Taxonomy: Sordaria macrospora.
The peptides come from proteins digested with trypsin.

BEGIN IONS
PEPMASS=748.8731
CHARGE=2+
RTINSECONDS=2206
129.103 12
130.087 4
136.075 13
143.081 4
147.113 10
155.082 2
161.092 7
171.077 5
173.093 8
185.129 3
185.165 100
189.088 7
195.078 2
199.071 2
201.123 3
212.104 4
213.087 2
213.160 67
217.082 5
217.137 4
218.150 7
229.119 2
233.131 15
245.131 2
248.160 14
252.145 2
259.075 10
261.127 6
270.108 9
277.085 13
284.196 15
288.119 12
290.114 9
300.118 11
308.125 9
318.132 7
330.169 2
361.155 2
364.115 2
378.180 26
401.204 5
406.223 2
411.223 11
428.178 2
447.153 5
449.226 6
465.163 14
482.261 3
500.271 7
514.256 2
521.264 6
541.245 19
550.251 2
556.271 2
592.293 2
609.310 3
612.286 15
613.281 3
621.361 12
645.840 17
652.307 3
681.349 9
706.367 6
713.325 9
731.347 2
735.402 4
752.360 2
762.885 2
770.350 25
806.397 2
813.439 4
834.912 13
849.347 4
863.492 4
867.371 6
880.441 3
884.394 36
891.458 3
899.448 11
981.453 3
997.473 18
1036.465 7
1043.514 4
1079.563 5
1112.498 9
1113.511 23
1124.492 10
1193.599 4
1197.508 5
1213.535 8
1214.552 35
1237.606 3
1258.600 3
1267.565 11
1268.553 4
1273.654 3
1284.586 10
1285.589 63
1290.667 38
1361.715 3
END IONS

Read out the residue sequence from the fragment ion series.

For precursor m/z 748.8731 and charge 2+: neutral mass 1495.732 Da.

y series | from C-terminus | start H2O + H+ (19.018):
y1 147.113: +128.095 = K
y2 218.150: +71.037 = A
y3 378.180: +160.030 = C(+57.02)
y4 541.245: +163.065 = Y
y5 612.286: +71.041 = A
y6 713.325: +101.039 = T
y7 770.350: +57.025 = G
y8 884.394: +114.044 = N
y9 997.473: +113.079 = L/I
y10 1112.498: +115.025 = D
y11 1213.535: +101.037 = T
y12 1284.586: +71.051 = A
The last y ion falls 212.15 short of MH+, which corresponds to perhaps L/I + V (order unknown)

b series | from N-terminus | start H+ (1.007):
b2 213.160: +212.153 = perhaps L/I + V (order unknown)
b3 284.196: +71.036 = A
b5 500.271: +216.075 = perhaps D + T, or E + S (order unknown)

From these steps alone: [gap 212.153]ATDLNGTAYC(+57.02)AK. L stands for leucine or isoleucine, which have the same mass.

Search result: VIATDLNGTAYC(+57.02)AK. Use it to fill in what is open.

The gap of 212.153 is VI, calculated 212.152.
Whole peptide: calculated 1495.734 Da, measured 1495.732.

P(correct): 99%
Ions assigned: 129.103: y1-H2O, 130.087: y1-NH3, 136.075: Imm-Y, 147.113: y1, 155.082: internal AT-H2O, 173.093: internal AT, 185.129: internal IA, 185.165: a2, 199.071: internal TD-H2O, 201.123: y2-NH3, 213.160: b2, 217.082: internal TD, 218.150: y2, 229.119: internal DL, 270.108: internal ATD-H2O, 284.196: b3, 288.119: internal ATD, 361.155: y3-NH3, 378.180: y3, 401.204: internal IATD, 482.261: b5-H2O, 500.271: b5, 541.245: y4, 612.286: y5, 713.325: y6, 770.350: y7, 867.371: y8-NH3, 884.394: y8, 997.473: y9, 1112.498: y10, 1213.535: y11, 1267.565: y12-NH3, 1284.586: y12
Likely also present: TSEM(+15.99)IGSYAPNTDKNPIYTK, 3+, precursor 749.36. Ions: 189.088: b2, 248.160: y2, 318.132: b3, 411.223: y3, 465.163: b4, 621.361: y5, 735.402: y6, 863.492: y7, 1290.667: y11